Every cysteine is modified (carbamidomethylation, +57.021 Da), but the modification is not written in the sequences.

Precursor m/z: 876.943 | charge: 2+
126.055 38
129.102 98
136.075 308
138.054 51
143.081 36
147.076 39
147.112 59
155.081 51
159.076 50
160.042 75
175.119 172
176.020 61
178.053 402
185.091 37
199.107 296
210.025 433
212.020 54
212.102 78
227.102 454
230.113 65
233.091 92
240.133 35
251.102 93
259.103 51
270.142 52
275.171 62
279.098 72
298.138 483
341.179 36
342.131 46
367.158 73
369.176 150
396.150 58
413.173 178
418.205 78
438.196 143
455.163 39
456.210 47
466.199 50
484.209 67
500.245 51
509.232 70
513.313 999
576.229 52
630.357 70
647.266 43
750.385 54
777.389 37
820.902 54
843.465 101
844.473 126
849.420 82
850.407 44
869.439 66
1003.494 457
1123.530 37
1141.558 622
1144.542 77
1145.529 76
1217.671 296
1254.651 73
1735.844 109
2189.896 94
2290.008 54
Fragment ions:
ion	m/z
y1	175.119
b3-H2O	240.133
y3	418.205
b5	500.245
y5	630.357
b7	750.385
y8	843.465
y9	1003.494
b11	1123.530
Peptide: LSGNQLHCGGVLVNER
How sure: 80%
Measured neutral mass: 1751.871 Da

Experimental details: Species of origin: Homo sapiens. Recorded for this sample: material: eccrine sweat; clinical group: healthy. Proteins were cut into peptides with trypsin. The experiment used Q Exactive Plus as its mass spectrometer. Peaks come from MaxQuant's processed lists, in which most multiply charged fragments are given as 1+.